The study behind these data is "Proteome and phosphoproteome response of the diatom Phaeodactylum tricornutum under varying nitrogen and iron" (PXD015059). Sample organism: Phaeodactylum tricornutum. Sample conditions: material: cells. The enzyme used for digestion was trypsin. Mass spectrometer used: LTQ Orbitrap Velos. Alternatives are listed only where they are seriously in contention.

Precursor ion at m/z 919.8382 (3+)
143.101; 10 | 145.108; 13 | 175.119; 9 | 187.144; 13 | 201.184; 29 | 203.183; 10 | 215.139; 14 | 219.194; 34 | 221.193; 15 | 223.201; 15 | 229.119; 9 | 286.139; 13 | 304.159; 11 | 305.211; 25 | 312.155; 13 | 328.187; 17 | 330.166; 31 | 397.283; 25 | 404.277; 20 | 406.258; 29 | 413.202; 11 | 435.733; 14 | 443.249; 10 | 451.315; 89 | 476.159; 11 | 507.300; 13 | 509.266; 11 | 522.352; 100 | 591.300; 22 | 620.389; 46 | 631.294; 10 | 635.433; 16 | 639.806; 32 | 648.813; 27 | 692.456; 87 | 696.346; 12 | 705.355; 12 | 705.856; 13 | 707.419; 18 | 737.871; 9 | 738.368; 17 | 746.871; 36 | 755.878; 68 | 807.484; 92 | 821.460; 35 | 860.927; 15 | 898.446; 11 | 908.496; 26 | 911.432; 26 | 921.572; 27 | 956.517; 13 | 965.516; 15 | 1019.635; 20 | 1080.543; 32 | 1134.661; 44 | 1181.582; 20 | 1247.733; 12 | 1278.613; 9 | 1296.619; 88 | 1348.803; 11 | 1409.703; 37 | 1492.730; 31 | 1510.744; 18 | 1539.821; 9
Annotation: y1 +K[+304.2054] (451.315); y2 +A (522.352); y3 +L (635.433); y4 +G (692.456); y5 +D (807.484); y7 +VL (1019.635); y8 +D (1134.661); y9 +I (1247.733); y10 +T (1348.803); b1 +[+304.2054]-T (406.258); b2 +T (507.300); b3 +L (620.389); b4 +S (707.419); b5 +N (821.460); b6 +S (908.496); b7 +G (965.516); b8 +D (1080.543); b9 +T (1181.582); b10 +D (1296.619); b11 +L (1409.703); b12 +T (1510.744); b10-H2O (1278.613); b12-H2O (1492.730); internal TL-CO (187.144); internal TL (215.139); internal DL (229.119); internal LDG (286.139); internal TDL-H2O (312.155); internal IDV (328.187); internal TDL (330.166); internal DLTI (443.249); whole tag (305.211)
Interpretation: [+304.2054]-TTLSNSGDTDLTIDVLDGLAK[+304.2054]
Match probability: 99%
Modifications: an iTRAQ 8-plex tag on the N-terminus and an iTRAQ 8-plex tag on K21 | Monoisotopic mass: 2756.4905 Da | Intensity explained: 63% | Cleavages seen: 19 of 20 | From protein: Uncharacterized protein (PHATRDRAFT_54686, B7G2A6)